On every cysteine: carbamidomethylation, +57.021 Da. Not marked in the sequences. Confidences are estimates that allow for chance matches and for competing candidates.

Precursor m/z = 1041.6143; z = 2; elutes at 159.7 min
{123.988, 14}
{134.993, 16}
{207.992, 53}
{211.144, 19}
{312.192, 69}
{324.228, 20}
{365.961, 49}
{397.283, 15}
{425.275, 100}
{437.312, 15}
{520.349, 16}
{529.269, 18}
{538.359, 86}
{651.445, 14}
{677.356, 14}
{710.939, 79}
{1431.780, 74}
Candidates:
1) TPIIIIPAATTSLITMLNAK, probability 0.90
PTMs: none
Molecular formula: C95H168N22O27S
Theoretical neutral mass: 2081.2170 Da
Intensity explained: 66%
Bonds covered: 5 of 19
Protein match: Parafibromin (CDC73, Q6P1J9)
Taxon: Homo sapiens
Precursor neutral mass: 2081.214 Da
Stretches of unproven order: T1-I3, P7-I14, T15-K20
Fragment annotation: [(677.356, "y6"), (1431.780, "y14"), (312.192, "b3"), (425.275, "b4"), (538.359, "b5"), (651.445, "b6"), (520.349, "b5-H2O"), (397.283, "a4"), (211.144, "internal PI"), (324.228, "internal PII"), (437.312, "internal PIII")]

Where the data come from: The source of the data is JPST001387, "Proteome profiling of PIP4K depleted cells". Origin (species): Homo sapiens. Sample details: strain: U2OS; material: cells. Proteolytic enzyme: trypsin. For these measurements the instrument was Q Exactive.